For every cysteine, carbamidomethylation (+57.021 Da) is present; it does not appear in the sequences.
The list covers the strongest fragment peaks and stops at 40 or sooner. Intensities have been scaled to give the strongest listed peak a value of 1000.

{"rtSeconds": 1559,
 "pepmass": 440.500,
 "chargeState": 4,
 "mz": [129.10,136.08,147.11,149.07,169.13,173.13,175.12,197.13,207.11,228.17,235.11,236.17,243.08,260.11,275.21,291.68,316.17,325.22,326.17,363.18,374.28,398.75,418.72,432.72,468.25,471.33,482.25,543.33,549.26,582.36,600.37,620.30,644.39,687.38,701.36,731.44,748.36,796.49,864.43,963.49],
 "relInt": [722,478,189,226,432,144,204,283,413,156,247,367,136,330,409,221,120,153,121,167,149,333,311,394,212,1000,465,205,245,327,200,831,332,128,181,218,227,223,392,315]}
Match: FEKPQAYVPVEPVKK [99%]
PTMs: none | Molecular formula: C84H131N19O22 | Monoisotopic mass: 1757.9716 Da | Matched intensity: 67% | Cleavages seen: 8 of 14 | Protein match: Uncharacterized protein (PSYICH_LOCUS10826, A0A9P0CZT8) | Protein's organism: Psylliodes chrysocephalus | Neutral mass: 1757.971 Da | Order not fixed by the main ion series: F1-A6, P9-V10
Peaks accounted for: y1-H2O 129.10, imm. Y 136.08, y1 147.11, internal VP-CO 169.13, internal VP 197.13, internal AY-CO 207.11, internal VK 228.17, internal AY 235.11, y4^2+ 236.17, y2 275.21, y5-H2O^2+ 291.68, internal PVK 325.22, internal PVE 326.17, y3 374.28, y7^2+ 398.75, b7^2+ 432.72, y4 471.33, b8^2+ 482.25, y5-H2O 582.36, y5 600.37, b6 701.36, y7 796.49, b7 864.43, b8 963.49

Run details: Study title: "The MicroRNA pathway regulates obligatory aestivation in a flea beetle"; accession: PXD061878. The sample under study is from Psylliodes chrysocephalus. Recorded for this sample: material: whole body, adult females (pool of 4). Protein cleavage by trypsin. MS instrument: Q Exactive | fragmentation: HCD.